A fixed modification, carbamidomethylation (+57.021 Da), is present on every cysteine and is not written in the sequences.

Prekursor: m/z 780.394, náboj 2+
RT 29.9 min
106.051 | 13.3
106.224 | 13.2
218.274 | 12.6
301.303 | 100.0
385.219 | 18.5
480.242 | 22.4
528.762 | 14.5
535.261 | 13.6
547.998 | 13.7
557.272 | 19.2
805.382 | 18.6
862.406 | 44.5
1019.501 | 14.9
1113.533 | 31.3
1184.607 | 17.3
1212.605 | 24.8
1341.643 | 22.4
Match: RLDYQEGPPGVEIS (99%)
Chemical formula: C68H106N18O24; Matched intensity: 54%; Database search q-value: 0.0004; Species: Homo sapiens; Measured neutral mass: 1558.773 Da
Identified fragments:
106.051,y1
385.219,b3
805.382,b6
862.406,b7
528.762,b9 2+
1113.533,b10
557.272,b10 2+
1212.605,b11
1341.643,b12
1184.607,a11

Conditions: The sample was obtained from Homo sapiens. Sample details: material: explant culture medium; clinical group: normal (Collins grade 0-1); treatment: no treatment; time: pooled medium days 3-21; medium: low-glucose phenol red-free DMEM. The proteins were cleaved with trypsin. Fragmentation: HCD; instrument: Q Exactive HF-X.